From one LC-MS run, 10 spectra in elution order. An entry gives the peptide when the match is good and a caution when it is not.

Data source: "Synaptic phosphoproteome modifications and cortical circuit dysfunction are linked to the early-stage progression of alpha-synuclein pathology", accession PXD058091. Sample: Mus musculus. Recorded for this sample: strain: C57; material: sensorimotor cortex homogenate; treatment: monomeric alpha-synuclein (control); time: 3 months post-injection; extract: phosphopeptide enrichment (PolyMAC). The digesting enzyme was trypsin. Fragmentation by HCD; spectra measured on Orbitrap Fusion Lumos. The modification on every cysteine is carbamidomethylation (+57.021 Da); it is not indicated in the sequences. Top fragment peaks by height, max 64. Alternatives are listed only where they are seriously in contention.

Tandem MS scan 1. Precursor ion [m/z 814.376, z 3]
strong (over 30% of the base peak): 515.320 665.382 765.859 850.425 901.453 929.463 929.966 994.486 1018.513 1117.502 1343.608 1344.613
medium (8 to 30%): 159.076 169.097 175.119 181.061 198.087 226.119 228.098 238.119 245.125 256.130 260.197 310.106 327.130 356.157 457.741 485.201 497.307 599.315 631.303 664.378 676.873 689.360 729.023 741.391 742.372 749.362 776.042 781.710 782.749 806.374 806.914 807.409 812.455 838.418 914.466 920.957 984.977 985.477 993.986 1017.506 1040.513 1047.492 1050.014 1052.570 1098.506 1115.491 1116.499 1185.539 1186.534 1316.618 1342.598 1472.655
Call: TGS(ph)QEGTSMEGSRPAAPAEPGTLK selected as M+2
Assignment confidence: 35%
Not ruled out: TGSQEGTSMEGS(ph)RPAAPAEPGTLK selected as M+2 (10%); TGSQEGTS(ph)MEGSRPAAPAEPGTLK selected as M+2 (10%); T(ph)GSQEGTSMEGSRPAAPAEPGTLK selected as M+2 (5%)
The peaks do not settle the modification site.
Fragment assignments (best match): 260.20 is y2, 515.32 is y5, 812.46 is y8, 159.08 is b2, 497.31 is y5-H2O, 984.98 is y20-NH3 2+, 228.10 is b3-H3PO4, 356.16 is b4-H3PO4, 485.20 is b5-H3PO4, 985.48 is y20-NH3 2+ iso1

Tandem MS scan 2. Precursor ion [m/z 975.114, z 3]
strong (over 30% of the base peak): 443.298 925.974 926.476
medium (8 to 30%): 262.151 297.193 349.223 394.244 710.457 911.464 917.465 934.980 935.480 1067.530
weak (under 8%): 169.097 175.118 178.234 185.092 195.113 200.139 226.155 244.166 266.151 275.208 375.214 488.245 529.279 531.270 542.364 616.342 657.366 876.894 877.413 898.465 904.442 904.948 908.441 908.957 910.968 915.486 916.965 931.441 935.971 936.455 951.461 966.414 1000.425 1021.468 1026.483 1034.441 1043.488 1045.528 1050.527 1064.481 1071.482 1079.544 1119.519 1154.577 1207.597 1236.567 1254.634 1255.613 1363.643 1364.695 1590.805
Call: KPPAPPS(ph)PVQSQS(ph)PSTNWS(ph)PAVPAKK
Assignment confidence: 50%
Not ruled out: KPPAPPS(ph)PVQS(ph)QSPSTNWS(ph)PAVPAKK (15%); KPPAPPS(ph)PVQSQSPS(ph)TNWS(ph)PAVPAKK (5%)
The peaks do not settle the modification site.
Fragment assignments (best match): 275.21 is y2, 443.30 is y4, 542.36 is y5, 710.46 is y7, 226.16 is b2, 394.24 is b4, 951.46 is b9, 1045.53 is y9-H2O, 657.37 is b7-H3PO4, 1363.64 is b13-H3PO4

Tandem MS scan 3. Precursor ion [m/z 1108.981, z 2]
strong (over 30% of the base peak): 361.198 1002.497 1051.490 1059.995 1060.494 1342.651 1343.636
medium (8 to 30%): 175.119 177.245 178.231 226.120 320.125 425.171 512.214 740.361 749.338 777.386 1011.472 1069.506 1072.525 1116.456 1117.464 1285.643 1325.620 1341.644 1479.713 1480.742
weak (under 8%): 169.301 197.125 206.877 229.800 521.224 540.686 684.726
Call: SSYSSQHGGGVS(ph)PQSLSEWR selected as M+1
Assignment confidence: 90%
Fragment assignments: 175.12 is y1, 361.20 is y2, 777.39 is y6, 1002.50 is y8, 425.17 is b4, 1341.64 is y13-H3PO4, 320.13 is b3-H2O, 1116.46 is b12-H3PO4, 1117.46 is b12-H3PO4 iso1, 1342.65 is y13-H3PO4 iso1

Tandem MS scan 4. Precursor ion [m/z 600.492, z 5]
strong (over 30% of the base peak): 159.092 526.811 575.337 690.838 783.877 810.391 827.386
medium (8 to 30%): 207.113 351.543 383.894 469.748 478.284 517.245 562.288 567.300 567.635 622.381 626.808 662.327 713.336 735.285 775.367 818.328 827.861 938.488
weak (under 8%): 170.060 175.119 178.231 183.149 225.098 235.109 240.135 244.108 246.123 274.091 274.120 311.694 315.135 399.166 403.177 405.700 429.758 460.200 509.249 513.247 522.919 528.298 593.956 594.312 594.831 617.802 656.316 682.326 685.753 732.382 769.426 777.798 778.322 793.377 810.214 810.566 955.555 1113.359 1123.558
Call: SHSDN(deam)GT(ph)DAFKEVPSPVPPPHVPPRPR
Assignment confidence: 80%
Fragment assignments: 175.12 is y1, 622.38 is y5, 311.69 is y5 2+, 429.76 is y7 2+, 955.56 is y8, 478.28 is y8 2+, 526.81 is y9 2+, 351.54 is y9 3+, 575.34 is y10 2+, 383.89 is y10 3+, 225.10 is b2, 1113.36 is b10, 685.75 is b12 2+, 735.29 is b13 2+, 818.33 is b15-H2O 2+, 528.30 is int(PPPHV)

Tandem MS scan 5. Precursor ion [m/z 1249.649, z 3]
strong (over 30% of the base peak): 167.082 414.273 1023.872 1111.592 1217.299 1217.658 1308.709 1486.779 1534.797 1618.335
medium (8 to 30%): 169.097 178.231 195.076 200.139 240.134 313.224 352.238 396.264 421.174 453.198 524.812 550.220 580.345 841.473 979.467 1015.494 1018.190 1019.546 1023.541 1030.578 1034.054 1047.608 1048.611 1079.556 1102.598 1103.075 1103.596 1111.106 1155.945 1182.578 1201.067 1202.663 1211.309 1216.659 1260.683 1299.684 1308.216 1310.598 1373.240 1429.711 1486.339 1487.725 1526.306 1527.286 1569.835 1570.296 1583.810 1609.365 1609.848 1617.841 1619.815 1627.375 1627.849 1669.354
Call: IAKTPSPPEEPS(ph)PLPSPTASPN(deam)HTLAPASPAPVRPR selected as M+1
Assignment confidence: 60%
Fragment assignments: 1047.61 is y10, 1019.55 is y20 2+, 1111.59 is y22 2+, 1216.66 is y24 2+, 313.22 is b3, 414.27 is b4, 1030.58 is y10-NH3, 1103.08 is y22-NH3 2+, 1617.84 is y32-H3PO4 2+, 396.26 is b4-H2O, 580.35 is b6-H2O, 240.13 is int(APA), 453.20 is int(PPEE), 1048.61 is y10 iso1, 1618.34 is y32-H3PO4 2+ iso1

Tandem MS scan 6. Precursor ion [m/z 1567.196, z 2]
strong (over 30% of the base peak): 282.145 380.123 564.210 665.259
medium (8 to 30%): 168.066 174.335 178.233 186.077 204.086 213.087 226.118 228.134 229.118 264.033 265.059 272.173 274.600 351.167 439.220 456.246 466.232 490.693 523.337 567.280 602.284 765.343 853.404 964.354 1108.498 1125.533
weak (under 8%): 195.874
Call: QVVEYYASQGIS(ph)PGAPRPSTPAMTPSPS(ph)P selected as M+1
Assignment confidence: 45%
Not ruled out: QVVEYYASQGISPGAPRPST(ph)PAMTPSPS(ph)P selected as M+1 (30%); QVVEYYASQGISPGAPRPS(ph)TPAMTPSPS(ph)P selected as M+1 (10%)
The peaks do not settle the modification site.
Fragment assignments (best match): 380.12 is y3, 564.21 is y5, 665.26 is y6, 228.13 is b2, 456.25 is b4, 853.40 is b7, 1125.53 is b10, 265.06 is y2-H2O, 282.15 is y3-H3PO4, 466.23 is y5-H3PO4, 567.28 is y6-H3PO4, 439.22 is b4-NH3, 602.28 is b5-NH3, 765.34 is b6-NH3, 1108.50 is b10-NH3, 226.12 is int(PGA), 229.12 is int(VE)

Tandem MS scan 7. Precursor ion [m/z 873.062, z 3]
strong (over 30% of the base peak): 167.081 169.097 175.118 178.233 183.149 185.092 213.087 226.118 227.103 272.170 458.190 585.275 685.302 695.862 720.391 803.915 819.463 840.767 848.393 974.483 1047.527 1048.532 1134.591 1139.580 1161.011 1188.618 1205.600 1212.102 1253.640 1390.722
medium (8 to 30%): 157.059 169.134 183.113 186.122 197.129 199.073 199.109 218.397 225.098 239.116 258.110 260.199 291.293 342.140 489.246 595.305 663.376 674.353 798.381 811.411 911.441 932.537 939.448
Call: SDDGLSTASSPEPGT(ph)SDLVGSASSALK selected as M+1
Assignment confidence: 25%
Not ruled out: SDDGLSTASS(ph)PEPGTSDLVGSASSALK selected as M+1 (20%); S(ph)DDGLSTASSPEPGTSDLVGSASSALK selected as M+1 (15%); SDDGLS(ph)TASSPEPGTSDLVGSASSALK selected as M+1 (10%)
The peaks do not settle the modification site.
Fragment assignments (best match): 260.20 is y2, 663.38 is y7, 720.39 is y8, 819.46 is y9, 932.54 is y10, 1134.59 is y12, 848.39 is y17 2+

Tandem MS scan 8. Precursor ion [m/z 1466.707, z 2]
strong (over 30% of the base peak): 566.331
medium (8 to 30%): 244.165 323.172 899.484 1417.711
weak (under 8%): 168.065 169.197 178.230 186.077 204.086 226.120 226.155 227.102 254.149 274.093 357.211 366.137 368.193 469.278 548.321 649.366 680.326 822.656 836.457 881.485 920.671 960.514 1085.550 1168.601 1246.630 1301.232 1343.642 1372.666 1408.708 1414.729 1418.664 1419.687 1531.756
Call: VATLAEGKEWSLESSPAQNWT(ph)PPQPK selected as M+1
Assignment confidence: 60%
Not ruled out: VATLAEGKEWSLESS(ph)PAQNWTPPQPK selected as M+1 (25%)
The peaks do not settle the modification site.
Fragment assignments (best match): 244.17 is y2, 469.28 is y4, 566.33 is y5, 899.48 is b9, 1085.55 is b10, 1414.73 is b13, 226.16 is y2-H2O, 649.37 is y6-H3PO4, 1419.69 is y13-H3PO4, 254.15 is b3-H2O, 881.49 is b9-H2O, 226.12 is int(PQ), 323.17 is int(PPQ), 357.21 is int(ATLA)

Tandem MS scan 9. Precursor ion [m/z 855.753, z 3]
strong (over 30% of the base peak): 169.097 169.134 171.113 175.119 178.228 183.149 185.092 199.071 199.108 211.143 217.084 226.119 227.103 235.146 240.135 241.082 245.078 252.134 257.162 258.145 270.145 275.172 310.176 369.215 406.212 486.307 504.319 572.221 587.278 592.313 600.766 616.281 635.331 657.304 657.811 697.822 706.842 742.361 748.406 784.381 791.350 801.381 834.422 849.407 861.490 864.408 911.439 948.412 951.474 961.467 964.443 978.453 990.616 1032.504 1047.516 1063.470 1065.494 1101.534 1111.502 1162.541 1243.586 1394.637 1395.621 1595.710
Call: VYKLPTAVSLYS(ph)PTDEQSVMQK selected as M+1
Assignment confidence: 80%
Not ruled out: VYKLPTAVS(ph)LYSPTDEQSVMQK selected as M+1 (5%)
The peaks do not settle the modification site.
Fragment assignments (best match): 275.17 is y2, 406.21 is y3, 592.31 is y5, 849.41 is y7, 964.44 is y8, 1065.49 is y9, 1162.54 is y10, 504.32 is b4, 257.16 is y2-H2O, 258.15 is y2-NH3, 616.28 is y11-H3PO4 2+, 1394.64 is y12-H3PO4, 697.82 is y12-H3PO4 2+, 486.31 is b4-H2O, 978.45 is b17-NH3 2+, 235.15 is a2, 252.13 is int(PTA-H2O), 270.15 is int(PTA), 369.22 is int(PTAV)

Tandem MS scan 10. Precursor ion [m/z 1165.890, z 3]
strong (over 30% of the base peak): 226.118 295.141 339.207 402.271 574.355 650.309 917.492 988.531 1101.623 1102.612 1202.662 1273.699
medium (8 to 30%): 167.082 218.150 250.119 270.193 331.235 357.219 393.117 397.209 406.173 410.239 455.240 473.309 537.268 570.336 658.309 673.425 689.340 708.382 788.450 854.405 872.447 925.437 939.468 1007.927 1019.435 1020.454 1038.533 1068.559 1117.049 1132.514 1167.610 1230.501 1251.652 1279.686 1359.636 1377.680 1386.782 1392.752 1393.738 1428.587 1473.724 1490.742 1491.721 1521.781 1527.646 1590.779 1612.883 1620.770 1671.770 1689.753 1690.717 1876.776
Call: RLSNVS(ph)SS(ph)GSINLLES(ph)PQLATLAEDVTAALAK
Assignment confidence: 15%
Not ruled out: RLSNVS(ph)S(ph)SGSINLLES(ph)PQLATLAEDVTAALAK (15%); RLSNVS(ph)SSGS(ph)INLLES(ph)PQLATLAEDVTAALAK (15%); RLSNVSS(ph)S(ph)GSINLLES(ph)PQLATLAEDVTAALAK (10%)
The peaks do not settle the modification site.
Fragment assignments (best match): 218.15 is y2, 331.24 is y3, 402.27 is y4, 473.31 is y5, 574.36 is y6, 673.43 is y7, 788.45 is y8, 917.49 is y9, 988.53 is y10, 1101.62 is y11, 1202.66 is y12, 1273.70 is y13, 1386.78 is y14, 270.19 is b2, 570.34 is b5, 1230.50 is b11-H2O, 1490.74 is b14-H3PO4, 226.12 is int(PQ), 393.12 is int(S(ph)PQ), 410.24 is int(PQLA)